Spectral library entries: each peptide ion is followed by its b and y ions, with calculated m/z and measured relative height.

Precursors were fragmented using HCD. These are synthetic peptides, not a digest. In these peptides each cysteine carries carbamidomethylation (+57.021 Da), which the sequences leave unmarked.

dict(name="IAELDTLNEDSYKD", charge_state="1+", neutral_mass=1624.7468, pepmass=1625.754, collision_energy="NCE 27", peaks=[(512.235,17,"y(4)"),(627.262,20,"y(5)"),(643.330,19,"b(6)"),(756.414,22,"b(7)"),(870.348,65,"y(7)"),(983.432,24,"y(8)"),(999.499,29,"b(9)"),(1084.479,100,"y(9)"),(1114.526,47,"b(10)"),(1199.506,24,"y(10)"),(1201.558,20,"b(11)"),(1312.590,21,"y(11)"),(1364.622,23,"b(12)"),(1441.633,18,"y(12)"),(1492.717,36,"b(13)")])

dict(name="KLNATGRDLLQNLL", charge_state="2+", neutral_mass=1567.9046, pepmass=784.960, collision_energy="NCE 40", peaks=[(132.102,22,"y(1)"),(242.186,50,"b(2)"),(245.186,39,"y(2)"),(356.229,17,"b(3)"),(359.229,6,"y(3)"),(427.266,6,"b(4)"),(428.735,78,"b(8)^2"),(485.277,44,"b(9)^2"),(528.314,28,"b(5)"),(541.819,50,"b(10)^2"),(605.849,67,"b(11)^2"),(662.870,50,"b(12)^2"),(741.437,11,"b(7)"),(856.464,94,"b(8)"),(984.584,11,"y(8)"),(1041.605,33,"y(9)"),(1082.632,100,"b(10)"),(1142.653,44,"y(10)"),(1210.690,39,"b(11)"),(1213.690,39,"y(11)"),(1324.733,39,"b(12)"),(1327.733,89,"y(12)"),(1440.817,33,"y(13)")])

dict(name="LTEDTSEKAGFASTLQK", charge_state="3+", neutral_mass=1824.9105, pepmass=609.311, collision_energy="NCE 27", peaks=[(147.113,10,"y(1)"),(215.139,29,"b(2)"),(275.171,6,"y(2)"),(388.255,2,"y(3)"),(397.724,1,"y(7)^2"),(459.209,3,"b(4)"),(489.303,3,"y(4)"),(525.801,4,"y(10)^2"),(560.256,2,"b(5)"),(576.335,9,"y(5)"),(590.322,3,"y(11)^2"),(625.799,1,"b(12)^2"),(633.838,13,"y(12)^2"),(647.372,10,"y(6)"),(684.362,23,"y(13)^2"),(741.875,36,"y(14)^2"),(794.441,4,"y(7)"),(806.397,100,"y(15)^2"),(840.410,3,"b(16)^2"),(851.462,12,"y(8)"),(856.921,66,"y(16)^2"),(922.499,10,"y(9)"),(1032.484,2,"b(10)"),(1050.594,2,"y(10)")])

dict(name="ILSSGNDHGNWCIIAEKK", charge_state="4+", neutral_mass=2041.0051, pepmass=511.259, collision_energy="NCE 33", peaks=[(147.113,26,"y(1)"),(227.175,48,"b(2)"),(275.208,55,"y(2)"),(294.689,8,"y(5)^2"),(314.207,2,"b(3)"),(404.250,20,"y(3)"),(431.247,3,"y(7)^2"),(458.261,2,"b(5)"),(475.287,84,"y(4)"),(498.231,4,"b(10)^2"),(524.286,5,"y(8)^2"),(547.932,2,"y(14)^3"),(576.942,4,"y(15)^3"),(588.372,100,"y(5)"),(605.953,7,"y(16)^3"),(609.819,4,"y(10)^2"),(678.348,17,"y(11)^2"),(701.456,49,"y(6)"),(735.862,4,"y(12)^2"),(784.370,3,"b(14)^2"),(792.883,6,"y(13)^2"),(821.394,36,"y(14)^2"),(861.486,19,"y(7)"),(864.910,31,"y(15)^2"),(908.426,31,"y(16)^2"),(995.454,2,"b(10)"),(1047.566,6,"y(8)"),(1161.609,2,"y(9)"),(1218.630,7,"y(10)"),(1341.564,4,"b(12)")])

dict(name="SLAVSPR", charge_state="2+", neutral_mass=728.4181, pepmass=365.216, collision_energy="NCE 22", peaks=[(175.119,1,"y(1)"),(201.123,31,"b(2)"),(265.158,2,"y(5)^2"),(272.160,10,"b(3)"),(321.700,1,"y(6)^2"),(359.204,16,"y(3)"),(458.272,23,"y(4)"),(529.309,100,"y(5)")])

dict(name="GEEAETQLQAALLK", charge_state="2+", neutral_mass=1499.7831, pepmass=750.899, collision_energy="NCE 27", peaks=[(147.113,21,"y(1)"),(187.071,71,"b(2)"),(260.197,24,"y(2)"),(316.114,49,"b(3)"),(373.281,24,"y(3)"),(387.151,26,"b(4)"),(442.782,1,"y(8)^2"),(444.318,21,"y(4)"),(493.306,5,"y(9)^2"),(515.355,30,"y(5)"),(516.194,18,"b(5)"),(593.346,2,"y(11)^2"),(617.241,9,"b(6)"),(643.414,41,"y(6)"),(657.867,5,"y(12)^2"),(745.300,6,"b(7)"),(756.498,57,"y(7)"),(858.384,7,"b(8)"),(884.556,42,"y(8)"),(985.604,100,"y(9)"),(1057.480,3,"b(10)"),(1114.647,57,"y(10)"),(1128.517,5,"b(11)"),(1185.684,34,"y(11)"),(1241.601,4,"b(12)"),(1314.726,10,"y(12)"),(1354.685,2,"b(13)")])

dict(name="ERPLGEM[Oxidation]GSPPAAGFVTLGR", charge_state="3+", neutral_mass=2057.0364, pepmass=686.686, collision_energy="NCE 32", peaks=[(175.119,4,"y(1)"),(232.140,3,"y(2)"),(286.151,10,"b(2)"),(345.224,3,"y(3)"),(383.204,1,"b(3)"),(415.197,5,"b(7)^2"),(443.708,4,"b(8)^2"),(446.272,12,"y(4)"),(487.224,6,"b(9)^2"),(494.782,20,"y(10)^2"),(496.288,5,"b(4)"),(535.750,3,"b(10)^2"),(543.309,100,"y(11)^2"),(545.341,17,"y(5)"),(553.309,3,"b(5)"),(584.277,3,"b(11)^2"),(619.795,2,"b(12)^2"),(655.314,3,"b(13)^2"),(682.352,14,"b(6)"),(683.825,2,"b(14)^2"),(692.409,9,"y(6)"),(749.430,33,"y(7)"),(757.359,1,"b(15)^2"),(820.468,26,"y(8)"),(829.387,4,"b(7)"),(886.409,6,"b(8)"),(891.505,22,"y(9)"),(973.441,40,"b(9)"),(988.557,58,"y(10)"),(1085.610,41,"y(11)"),(1238.583,1,"b(12)")])

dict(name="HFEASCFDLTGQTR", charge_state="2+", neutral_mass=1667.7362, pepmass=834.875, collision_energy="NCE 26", peaks=[(175.119,10,"y(1)"),(285.135,100,"b(2)"),(414.177,15,"b(3)"),(461.247,17,"y(4)"),(485.214,20,"b(4)"),(675.378,26,"y(6)"),(766.346,10,"y(13)^2"),(790.405,13,"y(7)"),(937.474,11,"y(8)"),(994.372,12,"b(8)"),(1097.504,13,"y(9)"),(1184.536,28,"y(10)"),(1255.574,44,"y(11)"),(1384.616,91,"y(12)"),(1531.685,23,"y(13)")])

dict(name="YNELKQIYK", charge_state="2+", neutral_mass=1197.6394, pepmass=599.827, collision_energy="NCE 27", peaks=[(147.113,74,"y(1)"),(278.114,53,"b(2)"),(310.176,62,"y(2)"),(407.156,54,"b(3)"),(423.260,11,"y(3)"),(461.274,21,"y(7)^2"),(518.295,100,"y(8)^2"),(520.240,19,"b(4)"),(551.319,29,"y(4)"),(679.414,53,"y(5)"),(776.394,27,"b(6)"),(792.498,62,"y(6)"),(889.478,46,"b(7)"),(921.540,100,"y(7)"),(1035.583,25,"y(8)"),(1052.541,37,"b(8)")])